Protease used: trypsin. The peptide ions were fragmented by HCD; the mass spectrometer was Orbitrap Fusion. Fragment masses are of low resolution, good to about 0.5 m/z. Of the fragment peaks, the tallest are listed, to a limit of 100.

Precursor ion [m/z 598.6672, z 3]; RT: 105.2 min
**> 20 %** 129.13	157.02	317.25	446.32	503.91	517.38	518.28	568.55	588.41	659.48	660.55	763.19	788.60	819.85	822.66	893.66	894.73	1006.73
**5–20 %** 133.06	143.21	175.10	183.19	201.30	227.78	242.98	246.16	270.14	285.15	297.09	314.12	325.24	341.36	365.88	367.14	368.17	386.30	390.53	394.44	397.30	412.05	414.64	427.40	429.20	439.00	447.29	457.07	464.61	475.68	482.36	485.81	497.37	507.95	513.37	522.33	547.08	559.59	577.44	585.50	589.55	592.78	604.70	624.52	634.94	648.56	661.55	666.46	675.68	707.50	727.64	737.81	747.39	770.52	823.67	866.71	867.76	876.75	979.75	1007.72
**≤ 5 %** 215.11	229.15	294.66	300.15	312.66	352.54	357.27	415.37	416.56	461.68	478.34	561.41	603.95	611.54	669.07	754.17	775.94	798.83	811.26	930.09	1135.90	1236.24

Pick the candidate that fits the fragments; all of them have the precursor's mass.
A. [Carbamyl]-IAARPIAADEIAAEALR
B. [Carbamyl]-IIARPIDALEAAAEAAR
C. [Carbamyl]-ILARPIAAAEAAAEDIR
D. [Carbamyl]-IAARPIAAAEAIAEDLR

B, i.e. [Carbamyl]-IIARPIDALEAAAEAAR. For the b and y ions, the match counts are 7 for A, 26 for B, 10 for C and 8 for D.

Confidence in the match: fairly high, 85%
Assigned peaks: 129.13 (a1) | 175.10 (y1) | 246.16 (y2) | 317.25 (y3) | 341.36 (b3) | 412.05 (b7²⁺) | 446.32 (y4) | 497.37 (b4) | 503.91 (b9²⁺) | 517.38 (y5) | 518.28 (y5 iso1) | 568.55 (b10²⁺) | 577.44 (b5-NH3) | 588.41 (y6) | 589.55 (y6 iso1) | 603.95 (b11²⁺) | 659.48 (y7) | 660.55 (y7 iso1) | 707.50 (b6) | 727.64 (y14²⁺) | 763.19 (y15²⁺) | 770.52 (y8-H2O) | 788.60 (y8) | 819.85 (y16²⁺) | 822.66 (b7) | 823.67 (b7 iso1) | 893.66 (b8) | 894.73 (b8 iso1) | 1006.73 (b9) | 1007.72 (b9 iso1)